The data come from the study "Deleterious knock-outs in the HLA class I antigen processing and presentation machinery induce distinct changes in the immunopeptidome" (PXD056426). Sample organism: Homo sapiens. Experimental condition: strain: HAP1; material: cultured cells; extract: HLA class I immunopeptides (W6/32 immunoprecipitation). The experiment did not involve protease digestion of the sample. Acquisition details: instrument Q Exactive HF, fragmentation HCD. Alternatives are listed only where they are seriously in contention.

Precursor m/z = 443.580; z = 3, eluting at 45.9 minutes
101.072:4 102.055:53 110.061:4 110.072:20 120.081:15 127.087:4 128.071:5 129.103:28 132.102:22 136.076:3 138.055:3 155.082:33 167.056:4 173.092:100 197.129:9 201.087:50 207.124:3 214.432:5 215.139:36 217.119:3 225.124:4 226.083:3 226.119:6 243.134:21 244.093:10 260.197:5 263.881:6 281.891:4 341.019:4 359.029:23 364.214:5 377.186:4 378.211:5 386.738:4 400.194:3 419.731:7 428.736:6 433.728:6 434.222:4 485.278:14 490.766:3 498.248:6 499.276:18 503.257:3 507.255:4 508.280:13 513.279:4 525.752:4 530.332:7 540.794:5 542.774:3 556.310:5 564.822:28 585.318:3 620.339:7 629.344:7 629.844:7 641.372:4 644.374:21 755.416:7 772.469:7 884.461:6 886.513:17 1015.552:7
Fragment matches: 102.055 imm. E | 132.102 y1 | 173.092 a2 | 201.087 b2 | 215.139 internal EL-CO | 225.124 internal EL-H2O | 226.083 internal EN-H2O | 243.134 internal EL | 244.093 internal EN | 386.738 y6²⁺ | 400.194 internal NRE | 499.276 y8-H2O²⁺ | 508.280 y8²⁺ | 513.279 internal NREI | 530.332 y4 | 542.774 b9²⁺ | 556.310 y9-NH3²⁺ | 564.822 y9²⁺ | 620.339 y10-H2O²⁺ | 629.344 y10²⁺ | 629.844 y10²⁺ isotope | 644.374 y5 | 772.469 y6 | 886.513 y7 | 1015.552 y8
Candidate: AELENKNREIL [99%]
Formula: C56H97N17O20
Calculated mass: 1327.7096 Da
Intensity explained: 62%
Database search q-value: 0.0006
Order taken from the database: R8-E9